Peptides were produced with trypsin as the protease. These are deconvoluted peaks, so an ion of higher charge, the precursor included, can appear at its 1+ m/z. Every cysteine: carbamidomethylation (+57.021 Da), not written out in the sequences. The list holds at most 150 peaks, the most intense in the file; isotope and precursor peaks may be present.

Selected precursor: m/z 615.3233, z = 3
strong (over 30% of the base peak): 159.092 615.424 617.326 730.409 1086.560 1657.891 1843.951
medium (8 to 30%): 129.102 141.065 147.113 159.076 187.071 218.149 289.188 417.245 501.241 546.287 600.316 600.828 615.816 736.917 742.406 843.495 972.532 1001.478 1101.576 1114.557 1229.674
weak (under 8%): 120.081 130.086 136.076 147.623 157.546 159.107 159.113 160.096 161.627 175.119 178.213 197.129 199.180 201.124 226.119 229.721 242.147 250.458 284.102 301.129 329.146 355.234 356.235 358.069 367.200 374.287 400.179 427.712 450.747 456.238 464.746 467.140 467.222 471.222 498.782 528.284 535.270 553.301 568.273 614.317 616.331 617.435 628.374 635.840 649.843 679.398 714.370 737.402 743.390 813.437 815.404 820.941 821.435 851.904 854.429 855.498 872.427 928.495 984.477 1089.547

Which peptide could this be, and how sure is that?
{"GEWNKKEELLAEQAAK": 0.99}

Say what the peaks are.
y1+: 147.113
y2+: 218.149
y3+: 289.188
y4+: 417.245
y5+: 546.287
y6+: 617.326
y7+: 730.409
y8+: 843.495
y9+: 972.532
y10+: 1101.576
y11+: 1229.674
y12++: 679.398
y14+: 1657.891
y14+++: 553.301
b2+: 187.071
b6+: 743.390
b7+: 872.427
b8+: 1001.478
b8++: 501.241
b9+: 1114.557
b11++: 649.843
b12++: 714.370
y1-H2O+: 129.102
y1-NH3+: 130.086
y2-NH3+: 201.124
y5-H2O+: 528.284
y14-NH3++: 820.941
b7-H2O+: 854.429
b7-H2O++: 427.712
a2+: 159.076
a9+: 1086.560
prec+: 1843.951
internal-WN: 301.129
internal-AEQ: 329.146
W immonium: 159.092
W immonium M+1: 160.096